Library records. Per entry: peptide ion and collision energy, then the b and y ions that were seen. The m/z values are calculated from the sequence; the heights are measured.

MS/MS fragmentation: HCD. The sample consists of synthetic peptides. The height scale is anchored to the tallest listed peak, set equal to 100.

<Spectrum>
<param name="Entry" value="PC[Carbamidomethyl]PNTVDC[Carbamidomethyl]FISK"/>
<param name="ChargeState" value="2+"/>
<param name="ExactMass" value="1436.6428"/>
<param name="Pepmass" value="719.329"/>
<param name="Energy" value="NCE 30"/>
<productMz>147.1128 234.1448 258.0907 347.2289 494.2973 570.2341 590.7870 654.3279 670.8023 769.3549 868.4233 969.4710 1083.5139 1180.5667 1340.5973</productMz>
<ab>10.0 13.0 80.0 3.0 2.0 2.0 16.0 12.0 18.0 17.0 13.0 11.0 11.0 100.0 2.0</ab>
<assignment>"y1" "y2" "b2" "y3" "y4" "b5" "y10(2+)" "y5" "y11(2+)" "y6" "y7" "y8" "y9" "y10" "y11"</assignment>
</Spectrum>

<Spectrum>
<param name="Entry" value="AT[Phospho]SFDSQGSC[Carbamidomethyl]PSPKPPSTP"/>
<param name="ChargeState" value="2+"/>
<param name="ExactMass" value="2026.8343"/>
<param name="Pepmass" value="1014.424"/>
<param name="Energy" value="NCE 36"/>
<productMz>116.0706 217.1183 253.0584 401.2031 498.2558 626.3508 723.4036 810.4356 907.4883 1067.5190 1211.5725 1426.6631 1541.6901</productMz>
<ab>6.0 4.0 1.0 9.0 100.0 3.0 15.0 4.0 19.0 6.0 13.0 5.0 2.0</ab>
<assignment>"y1" "y2" "b2" "y4" "y5" "y6" "y7" "y8" "y9" "y10" "y12" "y14" "y15"</assignment>
</Spectrum>

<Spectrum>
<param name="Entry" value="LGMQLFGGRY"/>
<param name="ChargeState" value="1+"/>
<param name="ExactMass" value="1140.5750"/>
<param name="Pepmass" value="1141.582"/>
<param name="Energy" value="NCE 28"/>
<productMz>430.2119 452.2252 543.2960 599.2936 690.3643 712.3777 747.3858 804.4073 840.4363 960.5084</productMz>
<ab>43.0 21.0 42.0 12.0 31.0 18.0 11.0 12.0 14.0 100.0</ab>
<assignment>"b4" "y4" "b5" "y5" "b6" "y6" "b7" "b8" "y7" "b9"</assignment>
</Spectrum>

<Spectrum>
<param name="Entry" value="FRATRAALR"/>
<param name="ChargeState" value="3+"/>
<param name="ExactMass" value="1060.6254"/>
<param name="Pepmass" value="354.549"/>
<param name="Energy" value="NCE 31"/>
<productMz>175.1190 215.6423 288.2030 293.6928 304.1768 316.6850 344.2166 352.2036 359.2401 375.2139 379.7352 387.7221 430.2773 444.2641 476.2616 586.3784</productMz>
<ab>87.0 2.0 21.0 5.0 12.0 24.0 10.0 9.0 39.0 7.0 100.0 33.0 96.0 15.0 15.0 4.0</ab>
<assignment>"y1" "y4(2+)" "y2" "y5(2+)" "b2" "b5(2+)" "y6(2+)" "b6(2+)" "y3" "b3" "y7(2+)" "b7(2+)" "y4" "b8(2+)" "b4" "y5"</assignment>
</Spectrum>